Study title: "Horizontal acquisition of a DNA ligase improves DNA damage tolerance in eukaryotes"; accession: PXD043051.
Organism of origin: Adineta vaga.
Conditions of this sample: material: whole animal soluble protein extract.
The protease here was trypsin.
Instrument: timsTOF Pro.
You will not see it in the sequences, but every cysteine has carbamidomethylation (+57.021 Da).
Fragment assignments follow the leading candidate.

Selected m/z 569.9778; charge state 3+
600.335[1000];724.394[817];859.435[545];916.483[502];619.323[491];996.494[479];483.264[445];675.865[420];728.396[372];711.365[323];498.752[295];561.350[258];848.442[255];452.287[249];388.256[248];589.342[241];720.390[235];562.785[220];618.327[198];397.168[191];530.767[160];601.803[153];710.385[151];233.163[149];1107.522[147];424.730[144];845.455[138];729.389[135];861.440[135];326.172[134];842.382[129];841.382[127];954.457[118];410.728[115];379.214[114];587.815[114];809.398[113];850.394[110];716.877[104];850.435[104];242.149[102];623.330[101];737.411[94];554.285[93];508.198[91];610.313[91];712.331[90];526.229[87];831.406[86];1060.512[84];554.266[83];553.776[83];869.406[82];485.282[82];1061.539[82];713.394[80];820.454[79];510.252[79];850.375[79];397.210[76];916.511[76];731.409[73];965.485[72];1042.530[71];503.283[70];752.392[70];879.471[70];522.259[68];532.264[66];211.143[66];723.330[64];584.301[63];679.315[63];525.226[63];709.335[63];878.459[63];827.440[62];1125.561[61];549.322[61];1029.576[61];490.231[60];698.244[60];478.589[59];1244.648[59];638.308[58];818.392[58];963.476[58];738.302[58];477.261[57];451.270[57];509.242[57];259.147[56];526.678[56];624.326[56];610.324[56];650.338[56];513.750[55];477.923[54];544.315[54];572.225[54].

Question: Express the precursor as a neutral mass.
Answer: Taking the proton mass 1.00728 off the m/z and then multiplying by 3 gives 1706.912 Da.

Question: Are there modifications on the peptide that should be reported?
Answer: Nope.

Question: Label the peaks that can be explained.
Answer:
ion	m/z
internal PL	211.143
a2	233.163
internal IQ	242.149
internal PDL	326.172
y4	388.256
internal QHM	397.168
internal PDLA	397.210
internal PLIQ	452.287
y13^3+	483.264
y9^2+	498.752
y5	503.283
internal IQHM	510.252
internal QHMQ	525.226
y10-H2O^2+	553.776
y10-NH3^2+	554.266
y10^2+	562.785
y6	600.335
y11-H2O^2+	610.313
y11^2+	619.323
y12^2+	675.865
y7-H2O	710.385
y7-NH3	711.365
internal PLIQHM	720.390
y13^2+	724.394
y7	728.396
y8	859.435
y9	996.494
y10-NH3	1107.522

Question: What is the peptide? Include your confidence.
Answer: LFPLIQHMQPDLAGK (confidence 0.99)